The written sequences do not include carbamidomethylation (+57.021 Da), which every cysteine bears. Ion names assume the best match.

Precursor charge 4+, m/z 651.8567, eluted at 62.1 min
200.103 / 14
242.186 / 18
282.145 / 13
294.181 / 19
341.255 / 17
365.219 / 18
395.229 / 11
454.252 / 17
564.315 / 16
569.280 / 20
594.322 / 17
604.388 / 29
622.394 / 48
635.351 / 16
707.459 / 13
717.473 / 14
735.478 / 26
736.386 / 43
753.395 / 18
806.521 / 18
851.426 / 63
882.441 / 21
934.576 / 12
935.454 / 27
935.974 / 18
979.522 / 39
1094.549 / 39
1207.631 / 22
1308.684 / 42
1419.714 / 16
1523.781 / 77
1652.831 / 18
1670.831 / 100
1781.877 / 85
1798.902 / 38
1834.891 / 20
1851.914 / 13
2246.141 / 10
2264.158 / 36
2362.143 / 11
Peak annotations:
* 200.103 = internal AQ
* 242.186 = b2
* 282.145 = internal PPS
* 294.181 = y2
* 341.255 = b3
* 365.219 = y3
* 395.229 = internal PPSI
* 564.315 = y5
* 594.322 = internal PPSIAQ
* 604.388 = b6-H2O
* 622.394 = b6
* 635.351 = y6
* 717.473 = b7-H2O
* 735.478 = b7
* 806.521 = b8
* 851.426 = y8
* 934.576 = b9
* 979.522 = y9
* 1094.549 = y10
* 1207.631 = y11
* 1308.684 = y12
* 1419.714 = y13-NH3
* 1523.781 = y14
* 1652.831 = y15-H2O
* 1670.831 = y15
* 1781.877 = y16-NH3
* 1798.902 = y16
* 1851.914 = y17-H2O
* 2246.141 = y21-H2O
* 2264.158 = y21
Best hit: LKVPPSIAQFSQTLDKN[Deamidated]TAAQAFK - 95%
Chemical formula: C118H190N30O36 | Explained intensity: 81% | Bonds covered: 16 of 23 | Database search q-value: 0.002 | Precursor neutral mass: 2603.398 Da | Order not shown by the fragments: L1-K2, P4-S6, S11-Q12, N17-T18, A20-Q21, F23-K24

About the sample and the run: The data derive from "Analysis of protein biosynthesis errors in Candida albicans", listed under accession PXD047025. Derived from Candida albicans. Sample details: strain: T0; genotype: wild type; material: cells; medium: YPD; time: exponential phase (OD 1.0-1.5). The digesting enzyme was trypsin. The mass spectrometer was Q Exactive.